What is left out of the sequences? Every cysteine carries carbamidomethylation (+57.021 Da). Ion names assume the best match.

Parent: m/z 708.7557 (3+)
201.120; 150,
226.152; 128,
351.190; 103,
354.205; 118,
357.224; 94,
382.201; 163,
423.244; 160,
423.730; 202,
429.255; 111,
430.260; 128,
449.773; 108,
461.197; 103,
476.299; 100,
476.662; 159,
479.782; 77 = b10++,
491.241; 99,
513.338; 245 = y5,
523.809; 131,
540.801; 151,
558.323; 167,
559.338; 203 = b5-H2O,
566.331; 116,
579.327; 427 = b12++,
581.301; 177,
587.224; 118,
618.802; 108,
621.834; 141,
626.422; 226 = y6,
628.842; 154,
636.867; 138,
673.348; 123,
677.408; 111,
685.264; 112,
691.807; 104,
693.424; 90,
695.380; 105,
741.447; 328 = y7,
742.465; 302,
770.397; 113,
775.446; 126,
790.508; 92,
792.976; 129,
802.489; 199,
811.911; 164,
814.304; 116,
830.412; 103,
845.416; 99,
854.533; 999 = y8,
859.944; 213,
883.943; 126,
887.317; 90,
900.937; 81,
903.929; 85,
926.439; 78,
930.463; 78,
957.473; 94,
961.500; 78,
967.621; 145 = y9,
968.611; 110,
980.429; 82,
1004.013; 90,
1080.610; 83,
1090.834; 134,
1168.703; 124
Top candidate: HKTPIPGVGAAQLLDLPLGVK
Reliability: 90%
Modified residues: none; Chemical formula: C98H166N26O26; Monoisotopic mass: 2123.2467 Da; Matched intensity: 28%; From protein: Fibrous sheath-interacting protein 2 (Fsip2, A2ARZ3); Protein positions: 36-56; Species: Mus musculus; Order not shown by the fragments: H1-A10, A11-Q12, P17-K21

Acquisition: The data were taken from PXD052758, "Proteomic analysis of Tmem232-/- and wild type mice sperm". The biological source of the sample is Mus musculus. The proteins were cleaved with trypsin. The mass spectrometer was timsTOF Pro. Processing: isotope clusters collapsed and converted to charge 1; other peaks left as measured.